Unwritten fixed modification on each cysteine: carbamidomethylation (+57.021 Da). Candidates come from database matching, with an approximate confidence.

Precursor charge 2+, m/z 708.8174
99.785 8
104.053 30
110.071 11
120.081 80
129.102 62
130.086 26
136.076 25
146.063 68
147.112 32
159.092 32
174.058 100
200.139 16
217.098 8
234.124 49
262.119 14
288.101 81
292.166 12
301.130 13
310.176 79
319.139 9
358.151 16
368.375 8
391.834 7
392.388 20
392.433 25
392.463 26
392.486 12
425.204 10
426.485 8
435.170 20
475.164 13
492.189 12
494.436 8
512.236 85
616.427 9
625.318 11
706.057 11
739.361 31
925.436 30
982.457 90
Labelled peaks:
| m/z | ion |
|---|---|
| 104.05 | immonium M |
| 120.08 | immonium F |
| 129.10 | y1-H2O |
| 130.09 | y1-NH3 |
| 136.08 | immonium Y |
| 146.06 | a1 |
| 147.11 | y1 |
| 159.09 | immonium W |
| 174.06 | b1 |
| 234.12 | int NF-CO |
| 262.12 | int NF |
| 288.10 | b2 |
| 292.17 | y2-H2O |
| 301.13 | int WN |
| 310.18 | y2 |
| 319.14 | int NFG |
| 358.15 | int GWN |
| 425.20 | y3 |
| 435.17 | b3 |
| 475.16 | b4-NH3 |
| 492.19 | b4 |
| 512.24 | y4 |
| 625.32 | y5 |
| 739.36 | y6 |
| 925.44 | y7 |
| 982.46 | y8 |
Peptide call: [+42.0106]-MNFGWNISDYK
Reliability: 0.99
Monoisotopic mass: 1415.6180 Da | Precursor mass error: +1.6 ppm | Share of listed intensity explained: 85% | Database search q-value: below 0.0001 | Protein: Putative vacuolar protein sorting 26, vps26 (A0A3Q0KV65) | Location: 1-11 | Species: Schistosoma mansoni | Observed mass: 1415.620 Da | Stretches of unproven order: none

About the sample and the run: The sample originates from Schistosoma mansoni. The sample: material: esophageal fragment; time: adult, 45 days after mouse infection. The digesting enzyme was trypsin.